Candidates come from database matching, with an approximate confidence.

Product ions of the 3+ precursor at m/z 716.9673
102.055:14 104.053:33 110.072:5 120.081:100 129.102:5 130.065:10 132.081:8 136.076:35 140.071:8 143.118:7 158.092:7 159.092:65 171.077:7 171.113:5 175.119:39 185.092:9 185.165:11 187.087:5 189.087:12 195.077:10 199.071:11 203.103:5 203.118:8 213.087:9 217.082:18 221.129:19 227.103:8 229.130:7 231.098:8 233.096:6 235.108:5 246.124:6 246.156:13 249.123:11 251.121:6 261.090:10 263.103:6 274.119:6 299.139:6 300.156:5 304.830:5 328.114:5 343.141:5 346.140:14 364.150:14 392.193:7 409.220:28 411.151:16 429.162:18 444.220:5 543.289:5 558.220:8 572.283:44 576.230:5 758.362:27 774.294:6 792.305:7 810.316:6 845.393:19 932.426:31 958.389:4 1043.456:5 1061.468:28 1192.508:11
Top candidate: ETDTFDTFMESSWYYAR [0.99]
Modified residues: none; Elemental formula: C97H129N21O33S; Precursor mass error: +0.9 ppm; Taxon: Escherichia coli; Measured neutral mass: 2147.880 Da; Residues the ladder does not order: E1-T2, D3-T7
Peak assignments: 102.055 [a1]; 104.053 [M immonium]; 120.081 [F immonium]; 136.076 [Y immonium]; 158.092 [y1-NH3]; 159.092 [W immonium]; 175.119 [y1]; 189.087 [internal TD-CO]; 199.071 [internal TD-H2O]; 203.103 [a2]; 213.087 [b2-H2O]; 217.082 [internal TD]; 221.129 [internal TF-CO]; 229.130 [y2-NH3]; 231.098 [b2]; 233.096 [internal ME-CO]; 235.108 [internal YA]; 246.124 [internal SW-CO]; 246.156 [y2]; 249.123 [internal TF]; 261.090 [internal ME]; 263.103 [internal FD]; 274.119 [internal SW]; 328.114 [b3-H2O]; 346.140 [internal DTF-H2O]; 364.150 [internal DTF]; 392.193 [y3-NH3]; 409.220 [y3]; 429.162 [b4-H2O]; 572.283 [y4]; 576.230 [b5-H2O]; 758.362 [y5]; 792.305 [b7-H2O]; 810.316 [b7]; 845.393 [y6]; 932.426 [y7]; 1043.456 [y8-H2O]; 1061.468 [y8]; 1192.508 [y9]

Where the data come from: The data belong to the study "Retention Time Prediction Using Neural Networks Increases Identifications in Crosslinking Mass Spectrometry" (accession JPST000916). The analysed material came from Escherichia coli. Recorded for this sample: strain: K-12 BW25113; material: cell lysate (soluble high molecular weight proteome); treatment: crosslinked with disuccinimidyl suberate; extract: SEC fractions pooled, SCX and hSAX fractionation; fraction: SCX 18, hSAX 10. Protein cleavage by trypsin. Instrument of acquisition: Q Exactive.